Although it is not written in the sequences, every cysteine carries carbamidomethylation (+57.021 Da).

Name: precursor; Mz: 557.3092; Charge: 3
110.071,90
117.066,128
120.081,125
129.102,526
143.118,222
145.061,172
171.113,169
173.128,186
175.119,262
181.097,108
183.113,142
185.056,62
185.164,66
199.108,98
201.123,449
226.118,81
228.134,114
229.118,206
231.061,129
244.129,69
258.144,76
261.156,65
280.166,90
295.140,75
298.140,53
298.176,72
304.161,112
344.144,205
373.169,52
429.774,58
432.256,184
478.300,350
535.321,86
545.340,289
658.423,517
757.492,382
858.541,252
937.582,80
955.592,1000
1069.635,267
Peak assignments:
175.119	y1 +R
304.161	y2 +E
432.256	y3 +K
545.340	y4 +L
658.423	y5 +L
757.492	y6 +V
858.541	y7 +T
429.774	y7++
955.592	y8 +P
478.300	y8++
1069.635	y9 +N
535.321	y9++
145.061	b2 +SG
258.144	b3 +L
373.169	b4 +D
937.582	y8-H2O
117.066	a2
143.118	internal GL-CO
171.113	internal GL
173.128	internal TV-CO
181.097	internal PT-H2O
183.113	internal TV-H2O
199.108	internal PT
201.123	internal TV
228.134	internal IN
229.118	internal LD
231.061	internal DD
280.166	internal PTV-H2O
298.176	internal PTV
344.144	internal LDD
Sequences that fit:
1) SGLDDINPTVLLKER [0.99]
Theoretical neutral mass: 1668.9046 Da
Backbone bonds with an ion: 12 of 14
Protein: Prostaglandin G/H synthase 2 (PTGS2, P35354)
Organism: Homo sapiens
Neutral mass: 1668.906 Da

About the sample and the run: Species: Homo sapiens. The sample: material: primary fibroblasts; treatment: interleukin 1-beta; extract: cytoplasmic fraction; method: Q Exactive, data-dependent, label-free. Digestion enzyme: trypsin. These are HCD spectra.